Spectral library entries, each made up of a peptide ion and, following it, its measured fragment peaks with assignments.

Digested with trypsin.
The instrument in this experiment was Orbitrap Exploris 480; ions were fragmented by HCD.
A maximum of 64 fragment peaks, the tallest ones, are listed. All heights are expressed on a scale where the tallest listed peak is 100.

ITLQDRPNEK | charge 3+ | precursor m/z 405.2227
(972.4794 2%)
(954.4606 5%)
(886.4368 36%) <y7>
(869.4132 10%) <y7-NH3>
(868.4253 5%) <y7-H2O>
(853.4152 6%)
(825.4269 4%)
(758.3758 17%) <y6>
(742.3636 2%)
(741.3481 6%) <y6-NH3>
(740.3466 5%)
(724.3655 2%)
(643.3525 9%) <y5>
(614.3270 3%)
(555.7803 7%)
(550.7878 100%) <y9++>
(542.2778 5%) <y9-NH3++>
(541.7830 6%) <y9-H2O++>
(500.2640 63%) <y8++>
(491.7582 3%)
(487.2509 5%) <y4>
(482.7457 4%)
(476.2928 3%)
(472.2766 3%)
(443.7219 23%) <y7++>
(435.7048 4%)
(435.2087 8%) <y7-NH3++>
(434.7133 4%) <y7-H2O++>
(377.2384 5%)
(348.2037 2%)
(336.1666 4%)
(333.5288 2%)
(327.8561 2%)
(322.1782 3%) <y5++>
(319.6738 3%)
(276.1547 2%) <y2>
(258.1415 3%) <y2-H2O>
(253.1178 3%)
(251.1031 3%)
(246.1815 3%)
(244.0929 3%) <QD internal>
(242.1494 3%) <LQ internal>
(237.1222 6%)
(235.1181 6%)
(225.1233 2%)
(215.1386 19%) <b2>
(197.1287 6%) <b2-H2O>
(187.1438 65%) <a2>
(175.1185 3%)
(169.1332 4%)
(152.1073 2%)
(147.1125 18%) <y1>
(143.1178 2%)
(142.1225 10%)
(136.0754 7%)
(131.1177 4%)
(130.0862 12%) <y1-NH3>
(129.1021 32%) <y1-H2O>
(129.0661 4%)
(120.0806 5%)
(110.0710 8%)
(102.0548 4%) <imm E>
(101.1077 2%) <imm K>
(101.0707 13%) <imm Q>
Match confidence: 99%

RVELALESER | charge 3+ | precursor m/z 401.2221
(730.3414 9%)
(704.3571 8%) <y6>
(682.4249 18%) <b6>
(658.3875 23%)
(655.2887 13%)
(654.4312 9%) <a6>
(633.3193 42%) <y5>
(615.3128 12%) <y5-H2O>
(601.3062 8%)
(587.3065 7%)
(569.3404 100%) <b5>
(545.3039 54%)
(541.3453 26%) <a5>
(520.2355 84%) <y4>
(502.2241 22%) <y4-H2O>
(498.3031 58%) <b4>
(492.2224 30%)
(488.2821 9%)
(487.2650 9%)
(474.3292 7%)
(470.3116 11%) <a4>
(436.2175 9%)
(391.1932 54%) <y3>
(390.7059 9%)
(390.2130 17%)
(385.2196 40%) <b3>
(384.1495 16%)
(383.1683 9%)
(373.1838 12%) <y3-H2O>
(361.2444 25%)
(339.1314 8%)
(330.1390 49%)
(313.1133 17%)
(304.1608 8%) <y2>
(300.1284 8%)
(283.1445 13%)
(272.1716 25%)
(248.1602 28%)
(217.0811 8%)
(216.0976 74%)
(215.1394 13%)
(201.0865 30%)
(199.1803 10%)
(199.0710 11%)
(186.0870 10%)
(185.1283 42%)
(175.1188 53%) <y1>
(173.0919 25%)
(159.1129 14%)
(159.0923 9%)
(158.0921 11%) <y1-NH3>
(157.1333 37%)
(155.0810 8%)
(147.1125 30%)
(143.0815 15%)
(141.0658 8%)
(136.0756 30%)
(130.0863 16%)
(129.1021 39%)
(124.0391 17%)
(120.0807 59%) <b2-NH3++>
(115.0865 20%)
(110.0711 18%)
(102.0548 40%) <imm E>
Match confidence: 99%